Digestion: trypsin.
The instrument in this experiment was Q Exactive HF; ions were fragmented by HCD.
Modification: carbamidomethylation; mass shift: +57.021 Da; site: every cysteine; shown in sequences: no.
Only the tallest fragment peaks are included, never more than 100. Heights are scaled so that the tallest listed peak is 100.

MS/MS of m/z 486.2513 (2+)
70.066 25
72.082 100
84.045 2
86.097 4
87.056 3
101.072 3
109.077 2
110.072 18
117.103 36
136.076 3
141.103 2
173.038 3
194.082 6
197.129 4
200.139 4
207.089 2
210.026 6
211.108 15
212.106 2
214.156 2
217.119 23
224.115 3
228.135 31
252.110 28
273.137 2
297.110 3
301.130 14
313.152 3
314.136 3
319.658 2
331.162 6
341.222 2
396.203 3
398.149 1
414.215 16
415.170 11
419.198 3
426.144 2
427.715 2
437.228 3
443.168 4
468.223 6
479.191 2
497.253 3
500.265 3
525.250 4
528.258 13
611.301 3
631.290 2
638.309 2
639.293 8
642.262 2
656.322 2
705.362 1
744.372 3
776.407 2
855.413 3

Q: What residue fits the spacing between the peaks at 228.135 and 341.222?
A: Difference 113.087, in line with leucine or isoleucine (L/I) (residue mass 113.084).

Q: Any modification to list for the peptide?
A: No, there is none to report.

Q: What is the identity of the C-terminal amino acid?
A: Threonine, symbol T.

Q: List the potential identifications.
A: VQIYHNPT
Match probability: 0.98

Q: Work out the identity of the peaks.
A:
217.12 y2
331.16 y3
468.22 y4
631.29 y5
744.37 y6
228.14 b2
341.22 b3
313.15 y3-18
314.14 y3-17
855.41 y7-17
427.72 y7-18^2
211.11 b2-17
200.14 a2
212.11 internal NP
224.12 internal HN-28
252.11 internal HN
273.14 internal YH-28
301.13 internal YH
414.22 internal IYH
528.26 internal IYHN
70.07 imm(P)
72.08 imm(V)
84.05 imm(Q-17)
86.10 imm(L/I)
87.06 imm(N)
101.07 imm(Q)
110.07 imm(H)
136.08 imm(Y)

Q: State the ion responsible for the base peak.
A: The peak at m/z 72.082 is the ion imm(V), which here means the immonium ion of valine.